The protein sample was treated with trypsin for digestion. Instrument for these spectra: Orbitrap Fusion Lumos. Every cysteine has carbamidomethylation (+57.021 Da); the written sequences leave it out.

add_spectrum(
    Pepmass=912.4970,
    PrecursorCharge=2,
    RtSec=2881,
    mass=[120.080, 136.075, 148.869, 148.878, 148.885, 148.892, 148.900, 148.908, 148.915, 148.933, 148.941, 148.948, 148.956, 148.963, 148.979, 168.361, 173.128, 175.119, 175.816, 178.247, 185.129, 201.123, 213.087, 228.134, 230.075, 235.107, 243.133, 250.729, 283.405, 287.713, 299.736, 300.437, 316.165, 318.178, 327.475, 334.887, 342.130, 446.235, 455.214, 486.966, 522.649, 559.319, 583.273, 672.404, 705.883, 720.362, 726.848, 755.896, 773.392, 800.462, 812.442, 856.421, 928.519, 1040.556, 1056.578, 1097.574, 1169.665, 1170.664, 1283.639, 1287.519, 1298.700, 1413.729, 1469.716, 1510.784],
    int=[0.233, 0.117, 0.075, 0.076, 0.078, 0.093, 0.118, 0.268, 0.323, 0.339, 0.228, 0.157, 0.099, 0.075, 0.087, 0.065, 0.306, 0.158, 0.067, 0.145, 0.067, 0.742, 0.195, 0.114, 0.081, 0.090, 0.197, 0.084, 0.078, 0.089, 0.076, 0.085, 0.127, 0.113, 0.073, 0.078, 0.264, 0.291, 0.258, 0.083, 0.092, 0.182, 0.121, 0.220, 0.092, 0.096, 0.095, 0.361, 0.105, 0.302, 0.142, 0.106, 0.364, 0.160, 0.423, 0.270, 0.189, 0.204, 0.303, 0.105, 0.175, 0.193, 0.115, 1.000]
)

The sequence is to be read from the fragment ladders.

The precursor sits at m/z 912.4970 with charge 2+, so the neutral mass is 1822.979 Da.

The y series is read from the C-terminus and starts from water plus a proton (19.018):
y1 175.119: +156.101 = R
y2 318.178: +143.059 = E(+14.02)
y3 446.235: +128.057 = Q
y4 559.319: +113.084 = L/I
y5 672.404: +113.085 = L/I
y6 800.462: +128.058 = Q
y7 928.519: +128.057 = Q
y8 1056.578: +128.059 = Q
y9 1169.665: +113.087 = L/I
y10 1298.700: +129.035 = E
y11 1413.729: +115.029 = D
y12 1510.784: +97.055 = P
Step from the final y ion to the whole peptide (MH+): 313.20 = a gap that this step does not resolve

From these steps alone: <gap 313.20>PDELQQQLLQE(me)R. I and L are not distinguished.

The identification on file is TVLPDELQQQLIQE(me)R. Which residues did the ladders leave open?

313.20 = TVL (calculated 313.200)
Calculated mass 1822.979 Da; observed 1822.979 Da.

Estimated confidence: 0.90
Peak identities: 1510.784 (y12), 201.123 (b2), 1056.578 (y8), 928.519 (y7), 755.896 (y12^2), 173.128 (a2), 800.462 (y6), 446.235 (y3), 342.130 (int PDE), 455.214 (int LPDE), 672.404 (y5), 1170.664 (y9 iso1), 243.133 (int EL), 213.087 (int PD), 1413.729 (y11), 1169.665 (y9), 559.319 (y4), 1298.700 (y10), 175.119 (y1), 812.442 (y13^2), 583.273 (int PDELQ), 318.178 (y2)